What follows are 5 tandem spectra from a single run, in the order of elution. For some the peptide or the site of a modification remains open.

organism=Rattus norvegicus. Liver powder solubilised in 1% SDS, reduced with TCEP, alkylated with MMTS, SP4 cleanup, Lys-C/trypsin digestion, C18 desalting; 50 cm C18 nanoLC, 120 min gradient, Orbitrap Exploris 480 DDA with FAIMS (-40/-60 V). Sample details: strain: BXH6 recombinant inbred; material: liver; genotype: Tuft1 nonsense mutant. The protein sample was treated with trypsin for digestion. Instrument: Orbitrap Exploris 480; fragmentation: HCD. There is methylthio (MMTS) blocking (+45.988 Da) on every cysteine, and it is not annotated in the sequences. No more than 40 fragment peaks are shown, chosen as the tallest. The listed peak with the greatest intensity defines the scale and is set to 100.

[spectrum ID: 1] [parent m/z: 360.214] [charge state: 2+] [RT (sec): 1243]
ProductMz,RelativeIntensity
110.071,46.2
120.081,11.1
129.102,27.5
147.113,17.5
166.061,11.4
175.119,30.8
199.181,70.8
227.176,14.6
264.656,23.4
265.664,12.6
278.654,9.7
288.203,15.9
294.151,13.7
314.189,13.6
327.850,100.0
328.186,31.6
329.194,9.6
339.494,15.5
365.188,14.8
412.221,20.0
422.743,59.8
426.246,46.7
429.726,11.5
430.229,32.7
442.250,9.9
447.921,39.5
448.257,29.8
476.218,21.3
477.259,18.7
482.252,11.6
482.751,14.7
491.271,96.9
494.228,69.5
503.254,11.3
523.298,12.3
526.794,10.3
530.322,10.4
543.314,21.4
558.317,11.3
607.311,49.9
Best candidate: VPPPPGR, probability 75%
Peak assignments:
mz,ion
175.119,y1+
329.194,y3+
426.246,y4+
523.298,y5+

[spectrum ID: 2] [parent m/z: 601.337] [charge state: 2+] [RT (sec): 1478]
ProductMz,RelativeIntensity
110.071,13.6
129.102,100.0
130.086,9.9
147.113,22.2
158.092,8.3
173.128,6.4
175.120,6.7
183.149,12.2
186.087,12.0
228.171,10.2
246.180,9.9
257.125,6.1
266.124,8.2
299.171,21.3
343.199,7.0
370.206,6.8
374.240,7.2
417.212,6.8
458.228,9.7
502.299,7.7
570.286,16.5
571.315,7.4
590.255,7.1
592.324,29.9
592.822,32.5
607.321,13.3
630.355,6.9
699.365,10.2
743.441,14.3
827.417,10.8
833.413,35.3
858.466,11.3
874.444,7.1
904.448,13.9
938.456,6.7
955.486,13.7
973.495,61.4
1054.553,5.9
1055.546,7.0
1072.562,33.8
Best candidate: none found

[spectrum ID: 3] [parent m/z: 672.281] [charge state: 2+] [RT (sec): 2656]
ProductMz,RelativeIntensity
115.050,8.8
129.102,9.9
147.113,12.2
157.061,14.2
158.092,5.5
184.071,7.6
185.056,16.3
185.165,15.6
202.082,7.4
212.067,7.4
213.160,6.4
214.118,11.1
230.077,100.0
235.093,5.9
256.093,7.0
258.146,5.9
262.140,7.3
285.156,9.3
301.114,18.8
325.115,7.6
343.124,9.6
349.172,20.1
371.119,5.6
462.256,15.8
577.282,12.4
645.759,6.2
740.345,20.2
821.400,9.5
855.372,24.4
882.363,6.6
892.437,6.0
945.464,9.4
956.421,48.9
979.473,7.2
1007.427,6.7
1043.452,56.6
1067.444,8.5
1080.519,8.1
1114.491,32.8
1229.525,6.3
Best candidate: SQGSTSNSDWM(+15.99)K, probability 40%
Peak assignments:
mz,ion
129.102,y1-H2O+
147.113,y1+
256.093,b3-NH3+
343.124,b4-NH3+

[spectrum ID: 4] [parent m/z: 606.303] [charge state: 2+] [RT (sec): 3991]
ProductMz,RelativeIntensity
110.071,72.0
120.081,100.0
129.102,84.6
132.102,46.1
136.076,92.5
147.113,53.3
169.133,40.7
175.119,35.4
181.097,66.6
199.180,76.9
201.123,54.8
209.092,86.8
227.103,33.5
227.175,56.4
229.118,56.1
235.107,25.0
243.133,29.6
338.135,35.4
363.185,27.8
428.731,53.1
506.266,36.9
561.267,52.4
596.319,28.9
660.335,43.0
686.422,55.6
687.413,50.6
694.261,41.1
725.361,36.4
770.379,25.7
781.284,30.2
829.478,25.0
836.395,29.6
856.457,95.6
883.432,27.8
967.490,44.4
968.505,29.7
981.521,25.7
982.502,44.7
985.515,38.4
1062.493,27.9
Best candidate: EPEPVVHYEI, probability 95%
Modified residues: none; Matched intensity: 42%
Peak assignments:
mz,ion
110.071,immonium H
132.102,y1+
136.076,immonium Y
209.092,b2-H2O+
227.103,b2+
243.133,y2-H2O+
338.135,b3-H2O+
428.731,y7++
561.267,y4+
596.319,internal PVVHY
660.335,y5+
725.361,internal PVVHYE
770.379,b7-H2O+
856.457,y7+
967.490,y8-H2O+
1062.493,b9-H2O+

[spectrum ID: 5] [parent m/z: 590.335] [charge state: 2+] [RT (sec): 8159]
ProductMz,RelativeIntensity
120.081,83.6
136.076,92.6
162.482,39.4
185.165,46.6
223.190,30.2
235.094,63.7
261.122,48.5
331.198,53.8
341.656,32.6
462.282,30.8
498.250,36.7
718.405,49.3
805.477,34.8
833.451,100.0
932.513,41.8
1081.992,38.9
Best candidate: no peptide assigned